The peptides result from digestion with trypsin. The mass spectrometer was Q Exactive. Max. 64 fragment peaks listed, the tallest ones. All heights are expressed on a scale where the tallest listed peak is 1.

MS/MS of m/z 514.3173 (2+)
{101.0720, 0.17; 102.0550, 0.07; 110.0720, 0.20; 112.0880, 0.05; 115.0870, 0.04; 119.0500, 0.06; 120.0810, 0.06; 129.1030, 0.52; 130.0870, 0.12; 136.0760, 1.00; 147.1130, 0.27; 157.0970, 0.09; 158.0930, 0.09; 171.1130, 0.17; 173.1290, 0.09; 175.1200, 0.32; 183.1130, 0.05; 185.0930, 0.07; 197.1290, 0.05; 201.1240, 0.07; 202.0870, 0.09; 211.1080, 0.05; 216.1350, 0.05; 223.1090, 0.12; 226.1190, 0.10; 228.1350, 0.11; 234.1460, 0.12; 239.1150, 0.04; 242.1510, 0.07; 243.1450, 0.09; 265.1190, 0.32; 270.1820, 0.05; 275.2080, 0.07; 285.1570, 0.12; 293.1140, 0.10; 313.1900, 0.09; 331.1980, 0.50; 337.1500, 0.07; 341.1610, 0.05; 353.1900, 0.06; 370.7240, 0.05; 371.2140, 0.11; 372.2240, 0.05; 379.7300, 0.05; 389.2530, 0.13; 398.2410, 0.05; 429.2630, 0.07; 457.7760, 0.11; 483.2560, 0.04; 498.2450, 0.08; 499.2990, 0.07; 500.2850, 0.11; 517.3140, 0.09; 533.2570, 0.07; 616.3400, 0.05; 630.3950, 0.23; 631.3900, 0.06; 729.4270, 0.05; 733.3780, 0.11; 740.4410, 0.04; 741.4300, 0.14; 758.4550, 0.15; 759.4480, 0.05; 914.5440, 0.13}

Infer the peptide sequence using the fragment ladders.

Since the precursor at m/z 514.3173 has charge 2+, its neutral mass is 1026.620 Da.

Starting from water plus a proton (19.018), the y series reads from the C-terminus:
y1 147.1130: +128.0952 = K
y2 275.2080: +128.0950 = K
y3 389.2530: +114.0450 = N
y4 517.3140: +128.0610 = Q
y5 630.3950: +113.0810 = L/I
y6 758.4550: +128.0600 = Q
y(n) 914.5440: +156.0890 = possibly R, or G + V
From the last y ion to the intact peptide (MH+): 113.08 = L/I

b series read N-terminus first; origin at a proton (1.007):
b2 171.1130: +170.1057 = possibly A + V, or G + L/I
b3 270.1820: +99.0690 = V
b4 398.2410: +128.0590 = Q

Joining the ladders at b 171.1130 and y 914.5440: 57.02 = G

Result: LGVQIQNKK, 1026.619 Da (calculated). The steps do not tell L from I, so the letters chosen there are not shown by the ladders.

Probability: 99%
Annotated peaks:
imm(Q) 101.0720
y1-H2O 129.1030
y1-NH3 130.0870
y1 147.1130
b2 171.1130
b3 270.1820
y2 275.2080
GVQ internal 285.1570
y6-NH3²⁺ 371.2140
y3-NH3 372.2240
y6²⁺ 379.7300
y3 389.2530
b4 398.2410
y7²⁺ 429.2630
y8²⁺ 457.7760
y4-H2O 499.2990
y4-NH3 500.2850
y4 517.3140
y5 630.3950
y6-NH3 741.4300
y6 758.4550
y8 914.5440